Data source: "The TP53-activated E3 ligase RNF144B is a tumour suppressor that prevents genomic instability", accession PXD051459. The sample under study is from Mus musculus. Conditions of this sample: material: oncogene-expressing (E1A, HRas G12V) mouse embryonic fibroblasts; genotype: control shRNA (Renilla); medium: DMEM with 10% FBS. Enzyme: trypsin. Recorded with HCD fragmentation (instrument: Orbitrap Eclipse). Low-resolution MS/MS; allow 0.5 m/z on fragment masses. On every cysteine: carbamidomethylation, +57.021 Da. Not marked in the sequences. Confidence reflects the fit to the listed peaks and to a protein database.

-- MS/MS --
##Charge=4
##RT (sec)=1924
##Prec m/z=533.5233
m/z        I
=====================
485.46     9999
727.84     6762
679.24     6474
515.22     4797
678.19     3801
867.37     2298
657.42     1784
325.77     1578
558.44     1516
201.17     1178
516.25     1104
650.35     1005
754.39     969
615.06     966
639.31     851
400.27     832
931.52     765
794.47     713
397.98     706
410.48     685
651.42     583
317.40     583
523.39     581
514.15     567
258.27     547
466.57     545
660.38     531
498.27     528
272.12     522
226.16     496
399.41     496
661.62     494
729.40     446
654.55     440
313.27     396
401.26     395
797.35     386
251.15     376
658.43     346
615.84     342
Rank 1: RDQN(deam)YPGAIAIHHPNVAEK
Posterior probability: 0.70
Other possibilities: RDQ(deam)NYPGAIAIHHPNVAEK, 0.10; R(cit)DQNYPGAIAIHHPNVAEK, 0.05
Protein: Protease 1 (P15636)
Protein positions: 342-360
Protein's organism: Achromobacter lyticus
Ions assigned (best match): 657.42 [y6], 794.47 [y7], 931.52 [y8], 558.44 [y10(2+)], 615.06 [y11(2+)], 679.24 [y13(2+)], 727.84 [y14(2+)], 485.46 [y14(3+)], 272.12 [b2], 400.27 [b3], 515.22 [b4], 678.19 [b5], 639.31 [y6-H2O], 498.27 [b4-NH3], 650.35 [y12(2+) or a5], 516.25 [b4 iso1], 658.43 [y6 iso1]